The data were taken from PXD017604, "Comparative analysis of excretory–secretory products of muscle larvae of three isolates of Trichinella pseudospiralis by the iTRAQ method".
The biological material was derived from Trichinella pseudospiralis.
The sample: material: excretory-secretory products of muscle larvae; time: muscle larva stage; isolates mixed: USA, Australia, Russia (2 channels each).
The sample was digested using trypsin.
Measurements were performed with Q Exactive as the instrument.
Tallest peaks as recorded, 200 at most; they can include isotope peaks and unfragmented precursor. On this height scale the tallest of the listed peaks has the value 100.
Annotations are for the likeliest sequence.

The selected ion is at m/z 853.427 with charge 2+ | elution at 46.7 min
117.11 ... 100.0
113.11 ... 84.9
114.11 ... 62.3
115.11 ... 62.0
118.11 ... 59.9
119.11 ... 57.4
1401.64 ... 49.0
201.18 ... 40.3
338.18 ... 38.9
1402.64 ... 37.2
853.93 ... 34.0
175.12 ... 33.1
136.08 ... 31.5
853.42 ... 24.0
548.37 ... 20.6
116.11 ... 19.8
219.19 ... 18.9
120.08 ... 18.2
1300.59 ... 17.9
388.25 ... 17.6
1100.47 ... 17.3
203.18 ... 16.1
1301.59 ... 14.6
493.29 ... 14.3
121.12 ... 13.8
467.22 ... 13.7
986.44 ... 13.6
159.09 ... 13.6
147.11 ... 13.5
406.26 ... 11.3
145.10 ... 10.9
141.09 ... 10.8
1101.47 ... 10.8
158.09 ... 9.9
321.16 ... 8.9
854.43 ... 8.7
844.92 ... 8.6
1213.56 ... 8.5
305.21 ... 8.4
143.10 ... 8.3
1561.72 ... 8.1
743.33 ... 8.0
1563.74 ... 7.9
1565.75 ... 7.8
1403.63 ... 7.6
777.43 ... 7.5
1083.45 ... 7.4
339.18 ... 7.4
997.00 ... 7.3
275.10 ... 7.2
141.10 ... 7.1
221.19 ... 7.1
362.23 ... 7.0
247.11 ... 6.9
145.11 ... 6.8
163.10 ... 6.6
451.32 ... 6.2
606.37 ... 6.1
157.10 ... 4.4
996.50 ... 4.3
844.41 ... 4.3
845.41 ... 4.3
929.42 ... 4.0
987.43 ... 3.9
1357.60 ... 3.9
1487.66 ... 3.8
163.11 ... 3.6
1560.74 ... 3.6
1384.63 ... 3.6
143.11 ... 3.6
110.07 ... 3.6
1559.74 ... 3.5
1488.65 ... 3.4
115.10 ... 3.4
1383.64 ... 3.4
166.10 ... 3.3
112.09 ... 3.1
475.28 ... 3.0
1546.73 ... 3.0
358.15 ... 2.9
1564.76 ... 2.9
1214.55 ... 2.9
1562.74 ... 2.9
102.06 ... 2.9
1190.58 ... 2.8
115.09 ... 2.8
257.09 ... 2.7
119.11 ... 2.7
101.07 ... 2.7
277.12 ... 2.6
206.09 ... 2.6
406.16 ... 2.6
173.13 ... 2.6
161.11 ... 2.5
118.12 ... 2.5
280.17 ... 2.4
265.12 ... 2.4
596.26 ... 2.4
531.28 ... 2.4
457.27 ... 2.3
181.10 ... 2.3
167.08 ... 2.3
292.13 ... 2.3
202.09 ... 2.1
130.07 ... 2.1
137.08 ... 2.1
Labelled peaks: 102.06 -> imm E | 112.09 -> imm R-NH3 | 113.11 -> reporter | 114.11 -> reporter | 115.11 -> reporter | 116.11 -> reporter | 117.11 -> reporter | 118.11 -> reporter | 118.12 -> reporter | 119.11 -> reporter | 119.11 -> reporter | 121.12 -> reporter | 136.08 -> imm Y | 137.08 -> imm Y isotope | 158.09 -> y_1-NH3 | 159.09 -> imm W | 175.12 -> y_1 | 277.12 -> FE internal | 321.16 -> y_2-NH3 | 338.18 -> y_2 | 339.18 -> y_2 isotope | 358.15 -> NGW internal | 406.26 -> b_1 | 467.22 -> y_3 | 475.28 -> b_2-H2O | 493.29 -> b_2 | 596.26 -> y_4 | 606.37 -> b_3 | 743.33 -> y_5 | 777.43 -> b_5 | 844.41 -> precursor-H2O++ | 844.92 -> precursor-NH3++ | 853.42 -> precursor++ | 853.93 -> precursor++ isotope | 854.43 -> precursor++ 2nd isotope | 929.42 -> y_6 | 986.44 -> y_7 | 987.43 -> y_7 isotope | 1083.45 -> y_8-NH3 | 1100.47 -> y_8 | 1101.47 -> y_8 isotope | 1213.56 -> y_9 | 1214.55 -> y_9 isotope | 1300.59 -> y_10 | 1301.59 -> y_10 isotope
Peptide candidates:
- [iTRAQ8plex]-TSINGWFEEYR (confident)
Modified residues: an iTRAQ 8-plex tag on the N-terminus | Calculated monoisotopic mass: 1704.8414 Da | Bond coverage: 10 of 10 | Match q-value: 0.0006 | Protein: GLIPR1-like protein 1 (GLIPR1L1, A0A0V1ECP8) | Taxon: Trichinella pseudospiralis | Neutral mass: 1704.839 Da | Order not fixed by the main ion series: none